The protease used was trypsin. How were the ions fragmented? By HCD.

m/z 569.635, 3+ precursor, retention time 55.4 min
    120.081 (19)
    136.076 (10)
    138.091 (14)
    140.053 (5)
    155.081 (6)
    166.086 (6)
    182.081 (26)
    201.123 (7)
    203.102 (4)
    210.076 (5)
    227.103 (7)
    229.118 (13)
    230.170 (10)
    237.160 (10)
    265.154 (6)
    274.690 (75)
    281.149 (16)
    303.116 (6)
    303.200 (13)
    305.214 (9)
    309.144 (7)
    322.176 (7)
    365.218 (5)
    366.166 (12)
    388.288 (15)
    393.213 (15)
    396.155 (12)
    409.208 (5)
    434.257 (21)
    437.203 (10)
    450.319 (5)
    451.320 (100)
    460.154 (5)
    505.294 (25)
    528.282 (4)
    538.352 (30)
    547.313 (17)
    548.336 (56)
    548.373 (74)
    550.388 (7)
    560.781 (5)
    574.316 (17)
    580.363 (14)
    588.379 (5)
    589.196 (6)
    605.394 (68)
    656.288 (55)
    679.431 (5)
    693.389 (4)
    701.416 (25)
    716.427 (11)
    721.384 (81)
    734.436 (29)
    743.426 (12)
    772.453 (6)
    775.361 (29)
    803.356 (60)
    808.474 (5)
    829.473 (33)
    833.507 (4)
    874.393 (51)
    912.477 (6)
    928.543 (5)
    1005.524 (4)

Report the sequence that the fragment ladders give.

From precursor m/z 569.635 and charge 3+, the neutral mass comes to 1705.883 Da.

From a start of water plus a proton (19.018), the y ions read from the C-terminal end:
y1 451.320: +432.302 = K(+304.21)
y2 548.373: +97.053 = P
y3 605.394: +57.021 = G
y4 734.436: +129.042 = E
y5 833.507: +99.071 = V
Intact peptide (MH+) less the final y ion: 873.38 = an unread stretch

b ions: N-terminus first, starting mass one proton (1.007):
b1 434.257: +433.250 = E with the terminal +304.21
b2 505.294: +71.037 = A
b3 656.288: +150.994 = C(+47.98)
b4 803.356: +147.068 = F
b5 874.393: +71.037 = A

[TMTpro]-EAC[Trioxidation]FAVEGPK[TMTpro], calculated mass 1705.884 Da, is the peptide that was matched.

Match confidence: very likely
Interpreted peaks: 120.081 -> imm(F), 155.081 -> int(GP), 201.123 -> int(VE-CO), 229.118 -> int(VE), 274.690 -> y2++, 303.200 -> y3++, 305.214 -> cleaved tag, 434.257 -> b1+, 451.320 -> y1+, 505.294 -> b2+, 548.373 -> y2+, 605.394 -> y3+, 656.288 -> b3+, 716.427 -> y4-H2O+, 734.436 -> y4+, 775.361 -> a4+, 803.356 -> b4+, 833.507 -> y5+, 874.393 -> b5+